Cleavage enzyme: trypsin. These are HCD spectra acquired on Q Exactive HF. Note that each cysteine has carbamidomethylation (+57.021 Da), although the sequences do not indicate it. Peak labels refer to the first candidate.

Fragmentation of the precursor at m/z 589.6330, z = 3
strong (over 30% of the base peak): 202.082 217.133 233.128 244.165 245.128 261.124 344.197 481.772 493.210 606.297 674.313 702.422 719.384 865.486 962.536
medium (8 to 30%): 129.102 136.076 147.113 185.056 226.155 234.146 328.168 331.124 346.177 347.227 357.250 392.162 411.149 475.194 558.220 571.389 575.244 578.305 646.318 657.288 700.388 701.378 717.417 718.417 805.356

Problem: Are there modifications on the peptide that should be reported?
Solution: Modifications to report: none.

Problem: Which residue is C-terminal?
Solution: K, lysine.

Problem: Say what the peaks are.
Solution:
* 147.113 = y1
* 244.165 = y2
* 357.250 = y3
* 702.422 = y6
* 865.486 = y7
* 962.536 = y8
* 481.772 = y8 2+
* 202.082 = b2
* 331.124 = b3
* 575.244 = b5
* 674.313 = b6
* 805.356 = b7
* 129.102 = y1-H2O
* 226.155 = y2-H2O
* 185.056 = b2-NH3
* 411.149 = b4-NH3
* 558.220 = b5-NH3
* 657.288 = b6-NH3
* 646.318 = a6
* 217.133 = internal PF-CO
* 233.128 = internal PY-CO
* 245.128 = internal PF
* 261.124 = internal PY
* 328.168 = internal VMP
* 344.197 = internal PFV
* 346.177 = internal MTI
* 392.162 = internal MPY
* 493.210 = internal PYMT
* 606.297 = internal PYMTI
* 719.384 = internal PYMTII
* 136.076 = immonium Y

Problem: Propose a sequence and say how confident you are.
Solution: SNEPFVMPYMTIIPK 99%

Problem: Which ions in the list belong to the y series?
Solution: y1, y2, y3, y6, y7 and y8.